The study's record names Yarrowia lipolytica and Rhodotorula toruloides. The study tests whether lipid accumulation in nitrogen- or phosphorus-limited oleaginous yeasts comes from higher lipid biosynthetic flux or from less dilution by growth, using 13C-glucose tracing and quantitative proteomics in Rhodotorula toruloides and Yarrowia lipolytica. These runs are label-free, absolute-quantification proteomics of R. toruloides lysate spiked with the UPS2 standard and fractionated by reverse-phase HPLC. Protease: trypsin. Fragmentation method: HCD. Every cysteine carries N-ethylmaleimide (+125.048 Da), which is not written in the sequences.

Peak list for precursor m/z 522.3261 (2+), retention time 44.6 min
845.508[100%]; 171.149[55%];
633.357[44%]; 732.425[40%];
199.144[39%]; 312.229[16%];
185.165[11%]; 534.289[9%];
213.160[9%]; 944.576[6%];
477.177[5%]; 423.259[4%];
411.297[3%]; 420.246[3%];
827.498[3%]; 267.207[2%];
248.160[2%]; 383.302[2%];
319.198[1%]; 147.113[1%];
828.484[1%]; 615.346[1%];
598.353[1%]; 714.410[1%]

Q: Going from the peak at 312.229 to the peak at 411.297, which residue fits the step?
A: The residue matching the gap of 99.068 is valine (V), residue mass 99.068.

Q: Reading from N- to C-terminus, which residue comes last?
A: Lysine, K.

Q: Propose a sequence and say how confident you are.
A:
1. VVLVVNTATK (0.99)

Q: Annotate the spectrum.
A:
- y1, 147.113
- y2, 248.160
- y3, 319.198
- y4, 420.246
- y5, 534.289
- y6, 633.357
- y7, 732.425
- y8, 845.508
- y8++, 423.259
- y9, 944.576
- b2, 199.144
- b3, 312.229
- b4, 411.297
- y6-H2O, 615.346
- y7-H2O, 714.410
- y8-H2O, 827.498
- y8-NH3, 828.484
- a2, 171.149
- a4, 383.302
- int VL-CO, 185.165
- int VL, 213.160